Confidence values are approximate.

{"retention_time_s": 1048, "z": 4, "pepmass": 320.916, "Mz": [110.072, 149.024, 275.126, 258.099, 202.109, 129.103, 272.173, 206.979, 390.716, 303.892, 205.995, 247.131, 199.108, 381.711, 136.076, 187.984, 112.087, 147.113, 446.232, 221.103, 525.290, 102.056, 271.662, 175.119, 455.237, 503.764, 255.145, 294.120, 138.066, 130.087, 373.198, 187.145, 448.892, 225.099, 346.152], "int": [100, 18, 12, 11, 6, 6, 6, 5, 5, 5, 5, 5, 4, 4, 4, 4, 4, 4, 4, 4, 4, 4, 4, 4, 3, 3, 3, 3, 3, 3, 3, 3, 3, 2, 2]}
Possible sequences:
  HHPEHTGGRPR | near certain
Share of listed intensity explained: 64%
Backbone bonds with an ion: 6 of 10
Protein: Fibronectin (FN1, Q28377)
Protein's organism: Equus caballus
Observed mass: 1279.635 Da
Explained peaks:
102.06 Imm-E
110.07 Imm-H
112.09 Imm-R-NH3
138.07 b2²⁺
175.12 y1
247.13 a2
255.15 y2-NH3
271.66 y5²⁺
272.17 y2
275.13 b2
381.71 y7-H2O²⁺
390.72 y7²⁺
446.23 y8-H2O²⁺
455.24 y8²⁺
503.76 y9²⁺
525.29 y5-NH3

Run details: Organism of origin: Equus caballus. Recorded for this sample: material: synovial fluid; extract: native (no depletion). The digest was prepared with trypsin. Spectrometer: Q Exactive.